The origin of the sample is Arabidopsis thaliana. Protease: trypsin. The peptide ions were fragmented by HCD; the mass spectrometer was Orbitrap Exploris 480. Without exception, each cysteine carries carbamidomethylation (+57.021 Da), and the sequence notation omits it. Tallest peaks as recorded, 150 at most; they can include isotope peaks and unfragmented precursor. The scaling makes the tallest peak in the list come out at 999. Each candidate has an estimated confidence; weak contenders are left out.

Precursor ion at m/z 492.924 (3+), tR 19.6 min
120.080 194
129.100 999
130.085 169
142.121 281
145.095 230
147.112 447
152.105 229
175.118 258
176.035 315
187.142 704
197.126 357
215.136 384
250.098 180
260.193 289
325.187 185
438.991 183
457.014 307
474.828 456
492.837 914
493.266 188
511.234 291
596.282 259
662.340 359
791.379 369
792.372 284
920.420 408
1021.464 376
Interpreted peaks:
147.112 y1
662.340 y6
791.379 y7
920.420 y8
1021.464 y9
511.234 y9++
596.282 y11++
215.136 b2
129.100 y1-H2O
130.085 y1-NH3
197.126 b2-H2O
325.187 b4-H2O
187.142 a2
Proposed peptides:
1. LTAGLTEEDAKNSK (90%)
Modifications: none
Elemental formula: C61H105N17O25
Calculated mass: 1475.7468 Da
Explained intensity: 55%
Backbone bonds with an ion: 7 of 13
Precursor neutral mass: 1475.750 Da
Order taken from the database: L1-T2, G4-L5, D9-S13